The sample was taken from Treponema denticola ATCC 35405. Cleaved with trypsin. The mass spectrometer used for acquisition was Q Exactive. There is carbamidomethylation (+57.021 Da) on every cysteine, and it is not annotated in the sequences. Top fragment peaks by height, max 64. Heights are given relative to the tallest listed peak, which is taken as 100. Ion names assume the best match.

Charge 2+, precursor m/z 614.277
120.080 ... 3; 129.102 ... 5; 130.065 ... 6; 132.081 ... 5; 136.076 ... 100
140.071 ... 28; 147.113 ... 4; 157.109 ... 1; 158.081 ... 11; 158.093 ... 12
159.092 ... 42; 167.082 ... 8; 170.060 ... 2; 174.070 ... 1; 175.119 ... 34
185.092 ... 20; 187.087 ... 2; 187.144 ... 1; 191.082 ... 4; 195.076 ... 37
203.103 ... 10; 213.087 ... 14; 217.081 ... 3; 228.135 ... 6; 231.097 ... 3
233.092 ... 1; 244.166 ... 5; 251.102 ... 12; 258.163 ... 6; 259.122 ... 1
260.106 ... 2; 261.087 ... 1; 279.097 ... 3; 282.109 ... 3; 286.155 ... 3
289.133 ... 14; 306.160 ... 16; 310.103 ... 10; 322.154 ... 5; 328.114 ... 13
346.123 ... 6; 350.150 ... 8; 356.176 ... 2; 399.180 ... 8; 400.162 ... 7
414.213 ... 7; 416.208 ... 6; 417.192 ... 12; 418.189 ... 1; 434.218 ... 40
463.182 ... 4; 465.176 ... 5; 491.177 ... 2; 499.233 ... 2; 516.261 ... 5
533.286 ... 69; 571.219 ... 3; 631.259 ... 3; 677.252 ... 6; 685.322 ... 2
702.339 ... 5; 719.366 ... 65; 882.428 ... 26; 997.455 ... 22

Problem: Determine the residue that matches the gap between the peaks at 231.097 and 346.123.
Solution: Subtraction gives 115.026, which matches the residue mass of aspartate (D) (115.027).

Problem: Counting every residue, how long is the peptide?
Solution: Number of residues: 9.

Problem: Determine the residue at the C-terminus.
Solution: Arginine, R.

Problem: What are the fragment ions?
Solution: 136.08 is imm(Y) | 157.11 is y1-H2O | 158.09 is y1-NH3 | 159.09 is imm(W) | 175.12 is y1 | 203.10 is a2 | 213.09 is b2-H2O | 217.08 is internal-TD | 228.14 is internal-VQ | 231.10 is b2 | 251.10 is internal-DY-CO | 260.11 is internal-QM | 279.10 is internal-DY | 286.16 is internal-WV | 289.13 is y2-NH3 | 306.16 is y2 | 322.15 is internal-YW-CO | 328.11 is b3-H2O | 346.12 is b3 | 350.15 is internal-YW | 414.21 is internal-WVQ | 416.21 is y3-H2O | 417.19 is y3-NH3 | 434.22 is y3 | 465.18 is internal-DYW | 491.18 is b4-H2O | 499.23 is y7^2 | 516.26 is y4-NH3 | 533.29 is y4 | 677.25 is b5-H2O | 702.34 is y5-NH3 | 719.37 is y5 | 882.43 is y6 | 997.46 is y7

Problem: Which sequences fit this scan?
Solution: ETDYWVQMR
Confidence: 99%
Other contenders: none in contention

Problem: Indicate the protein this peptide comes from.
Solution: Lipoprotein (TDE_0731, Q73PR5), residues 148 to 156.

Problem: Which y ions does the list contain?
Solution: y1, y2, y3, y4, y5, y6 and y7.

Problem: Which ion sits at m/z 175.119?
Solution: m/z 175.119 represents y1, namely the last residue (R), charge 1+.

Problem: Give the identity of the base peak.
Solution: You are looking at imm(Y) at m/z 136.076, which corresponds to the immonium ion of tyrosine.